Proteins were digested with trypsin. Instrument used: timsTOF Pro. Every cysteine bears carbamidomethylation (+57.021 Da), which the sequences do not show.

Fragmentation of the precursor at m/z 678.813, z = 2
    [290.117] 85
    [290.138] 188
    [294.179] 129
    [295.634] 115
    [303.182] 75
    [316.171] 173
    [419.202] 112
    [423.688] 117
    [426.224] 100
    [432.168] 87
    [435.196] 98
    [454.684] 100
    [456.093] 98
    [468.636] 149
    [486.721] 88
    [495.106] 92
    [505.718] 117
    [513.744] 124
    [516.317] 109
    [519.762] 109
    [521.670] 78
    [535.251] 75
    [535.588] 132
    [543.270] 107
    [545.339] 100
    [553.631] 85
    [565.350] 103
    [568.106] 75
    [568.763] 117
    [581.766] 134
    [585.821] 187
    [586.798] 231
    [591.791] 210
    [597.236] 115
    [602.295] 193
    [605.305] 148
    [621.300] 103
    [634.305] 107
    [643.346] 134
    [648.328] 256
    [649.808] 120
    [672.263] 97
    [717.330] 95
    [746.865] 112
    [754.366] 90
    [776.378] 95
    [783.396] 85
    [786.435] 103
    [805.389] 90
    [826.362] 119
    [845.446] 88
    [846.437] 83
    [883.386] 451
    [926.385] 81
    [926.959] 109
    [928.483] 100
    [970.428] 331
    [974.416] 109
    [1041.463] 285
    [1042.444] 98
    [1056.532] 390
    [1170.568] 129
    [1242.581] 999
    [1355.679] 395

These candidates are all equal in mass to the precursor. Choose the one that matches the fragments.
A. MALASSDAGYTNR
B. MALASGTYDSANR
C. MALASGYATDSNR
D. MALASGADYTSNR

D. Matching b and y ions: 4 for A, 5 for B, 5 for C and 7 for D.

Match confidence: very strong, 99%
Matched peaks:
| m/z | ion |
|---|---|
| 316.171 | b(3)+ |
| 568.763 | y(11)-H2O++ |
| 602.295 | b(7)+ |
| 717.330 | b(8)+ |
| 826.362 | y(7)+ |
| 883.386 | y(8)+ |
| 970.428 | y(9)+ |
| 1041.463 | y(10)+ |